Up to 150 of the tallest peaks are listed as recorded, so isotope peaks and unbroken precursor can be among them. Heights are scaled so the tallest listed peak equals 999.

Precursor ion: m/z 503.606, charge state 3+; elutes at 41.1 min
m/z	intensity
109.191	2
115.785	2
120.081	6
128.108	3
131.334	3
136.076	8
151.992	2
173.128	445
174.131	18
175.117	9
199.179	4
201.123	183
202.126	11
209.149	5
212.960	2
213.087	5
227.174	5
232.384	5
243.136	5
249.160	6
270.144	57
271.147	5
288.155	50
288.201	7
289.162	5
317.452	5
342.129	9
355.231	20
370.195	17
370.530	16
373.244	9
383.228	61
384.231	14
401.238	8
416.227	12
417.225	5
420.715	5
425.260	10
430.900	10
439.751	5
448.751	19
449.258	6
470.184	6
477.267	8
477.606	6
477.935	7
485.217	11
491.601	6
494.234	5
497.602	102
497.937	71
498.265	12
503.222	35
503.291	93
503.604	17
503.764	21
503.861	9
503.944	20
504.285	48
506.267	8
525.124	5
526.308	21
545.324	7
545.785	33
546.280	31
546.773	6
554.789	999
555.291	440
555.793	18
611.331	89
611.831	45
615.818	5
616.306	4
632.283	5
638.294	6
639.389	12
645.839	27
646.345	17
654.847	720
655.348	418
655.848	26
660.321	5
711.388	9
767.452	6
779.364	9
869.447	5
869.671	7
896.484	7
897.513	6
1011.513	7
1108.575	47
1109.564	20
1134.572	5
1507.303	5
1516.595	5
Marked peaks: 173.128 = a2, 174.131 = a2+i, 175.117 = y1, 201.123 = b2, 202.126 = b2+i, 213.087 = int PD, 270.144 = b3-18, 271.147 = b3-18+i, 288.155 = b3, 288.201 = y2, 342.129 = int PDE, 373.244 = a4, 383.228 = b4-18, 384.231 = b4-18+i, 401.238 = b4, 425.260 = y3, 448.751 = y7^2, 470.184 = int PDEQ, 497.602 = prec-18^3, 497.937 = prec-18^3+i, 503.604 = prec^3, 503.944 = prec^3+i, 506.267 = y8^2, 526.308 = y4, 545.785 = y9-18^2, 554.789 = y9^2, 555.291 = y9^2+i, 555.793 = y9^2+2i, 611.331 = y10^2, 611.831 = y10^2+i, 639.389 = y5, 645.839 = y11-18^2, 646.345 = y11-18^2+i, 654.847 = y11^2, 655.348 = y11^2+i, 655.848 = y11^2+2i, 711.388 = y12^2, 767.452 = y6, 896.484 = y7, 1011.513 = y8, 1108.575 = y9
Suggested sequence: SLSIPDEQLTHLR (firm)
PTMs: none; Monoisotopic mass: 1507.7995 Da; Precursor neutral mass: 1507.796 Da

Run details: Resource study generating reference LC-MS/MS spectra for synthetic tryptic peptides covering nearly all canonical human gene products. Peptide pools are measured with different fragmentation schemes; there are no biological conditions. Sample details: run type: standard. Tandem mass spectra were obtained by HCD. Source: synthetic peptides.